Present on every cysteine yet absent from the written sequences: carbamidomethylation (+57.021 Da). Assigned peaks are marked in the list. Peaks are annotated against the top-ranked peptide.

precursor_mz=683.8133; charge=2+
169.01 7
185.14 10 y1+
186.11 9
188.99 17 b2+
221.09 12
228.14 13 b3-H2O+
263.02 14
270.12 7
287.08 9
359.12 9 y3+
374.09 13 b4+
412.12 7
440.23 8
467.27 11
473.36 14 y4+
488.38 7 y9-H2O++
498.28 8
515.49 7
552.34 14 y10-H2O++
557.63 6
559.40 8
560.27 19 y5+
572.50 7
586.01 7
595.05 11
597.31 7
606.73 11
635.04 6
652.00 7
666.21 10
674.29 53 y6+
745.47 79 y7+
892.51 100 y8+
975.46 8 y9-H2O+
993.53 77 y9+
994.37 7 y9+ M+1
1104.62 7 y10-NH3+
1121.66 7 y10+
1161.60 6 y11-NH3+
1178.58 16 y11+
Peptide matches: {"TSGQTFANSNSSR(+10.01)": "99%"}
Explained intensity: 73% | Protein: Kinesin-like protein KIF2C (KIF2C, Q99661) | Residues: 457-469 | Neutral mass: 1365.612 Da | Residues whose order the peaks leave open: T1-S2

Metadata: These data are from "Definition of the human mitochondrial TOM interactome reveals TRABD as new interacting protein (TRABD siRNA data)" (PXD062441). The specimen is from Homo sapiens. Sample conditions: strain: HEK293 Flp-In T-REx; material: whole cell lysate; medium: SILAC DMEM high glucose with 10% dialyzed FBS; time: 72 h after siRNA transfection; silac mix: TRABD siRNA versus non-targeting siRNA. The protease here was trypsin. MS2 spectra: HCD, acquired on Orbitrap Ascend. Fragments were measured at unit resolution, so match them within 0.5 m/z.